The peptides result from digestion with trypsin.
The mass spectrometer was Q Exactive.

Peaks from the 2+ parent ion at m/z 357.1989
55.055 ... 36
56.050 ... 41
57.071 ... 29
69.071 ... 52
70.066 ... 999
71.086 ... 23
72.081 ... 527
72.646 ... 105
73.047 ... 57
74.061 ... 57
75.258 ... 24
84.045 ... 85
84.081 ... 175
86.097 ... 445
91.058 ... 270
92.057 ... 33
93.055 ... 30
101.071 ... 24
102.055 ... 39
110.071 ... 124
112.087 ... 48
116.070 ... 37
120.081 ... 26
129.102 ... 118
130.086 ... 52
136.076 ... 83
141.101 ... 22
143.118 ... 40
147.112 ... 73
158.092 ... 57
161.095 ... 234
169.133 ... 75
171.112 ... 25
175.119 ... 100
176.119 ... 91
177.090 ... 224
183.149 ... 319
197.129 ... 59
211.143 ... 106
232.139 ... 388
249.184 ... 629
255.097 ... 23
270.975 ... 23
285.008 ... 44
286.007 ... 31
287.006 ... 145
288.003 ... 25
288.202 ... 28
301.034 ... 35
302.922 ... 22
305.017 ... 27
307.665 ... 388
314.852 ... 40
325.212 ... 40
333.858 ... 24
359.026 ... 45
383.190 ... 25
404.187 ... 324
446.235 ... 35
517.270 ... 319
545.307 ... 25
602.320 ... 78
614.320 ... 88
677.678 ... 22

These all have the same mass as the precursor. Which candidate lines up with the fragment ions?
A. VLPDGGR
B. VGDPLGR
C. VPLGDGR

VPLGDGR, option C. Matched b and y ions per candidate: 5 for A, 4 for B and 7 for C.

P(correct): 0.99
Peak assignments:
mz,ion
175.119,y1
232.139,y2
404.187,y4
517.270,y5
614.320,y6
307.665,y6^2+
197.129,b2
158.092,y1-17
169.133,a2
143.118,LG-28 internal
171.112,LG internal
183.149,PL-28 internal
211.143,PL internal
383.190,PLGD internal
70.066,P immonium
72.081,V immonium
86.097,L/I immonium
112.087,R-17 immonium